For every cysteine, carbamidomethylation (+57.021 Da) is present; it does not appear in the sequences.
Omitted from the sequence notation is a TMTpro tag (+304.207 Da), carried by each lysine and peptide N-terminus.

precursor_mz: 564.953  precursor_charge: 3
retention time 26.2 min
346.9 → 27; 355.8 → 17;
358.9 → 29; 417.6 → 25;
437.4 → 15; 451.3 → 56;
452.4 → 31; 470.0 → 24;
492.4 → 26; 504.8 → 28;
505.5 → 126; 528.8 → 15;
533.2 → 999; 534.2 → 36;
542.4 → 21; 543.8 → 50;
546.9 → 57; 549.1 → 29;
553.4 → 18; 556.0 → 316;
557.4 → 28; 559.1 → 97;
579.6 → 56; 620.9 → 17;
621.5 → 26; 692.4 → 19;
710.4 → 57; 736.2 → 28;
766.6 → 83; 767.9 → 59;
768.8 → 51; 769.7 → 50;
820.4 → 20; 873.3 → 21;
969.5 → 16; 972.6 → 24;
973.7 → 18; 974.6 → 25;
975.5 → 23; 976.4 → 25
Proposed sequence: CNIQYPATEHR
Reliability: fairly high
Other candidates: none close
Modifications: only the fixed ones
Chemical formula: C66[13C]7H114N20[15N]2O22S
Cleavages seen: 3 of 10
Protein match: Centrosomal protein of 55 kDa (CEP55, Q53EZ4)
Residues: 443-453
Taxon: Homo sapiens
Neutral mass: 1691.837 Da
Annotated peaks: 542.4 -> y4 | 559.1 -> precursor-H2O^3+ | 710.4 -> y6 | 820.4 -> b4 | 873.3 -> y7

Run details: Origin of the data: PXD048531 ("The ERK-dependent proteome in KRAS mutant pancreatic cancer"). The origin of the sample is Homo sapiens. The sample: material: cultured cells; health: pancreatic ductal adenocarcinoma (KRAS mutant); extract: total peptides (global proteome); multiplexed conditions: SCH772984 1 uM vs vehicle (DMSO), 1 h and 24 h; fraction: 15. Proteolytic enzyme: trypsin. The instrument was Orbitrap Fusion Lumos, and the fragmentation method was CID. Low-resolution MS/MS; allow 0.5 m/z on fragment masses.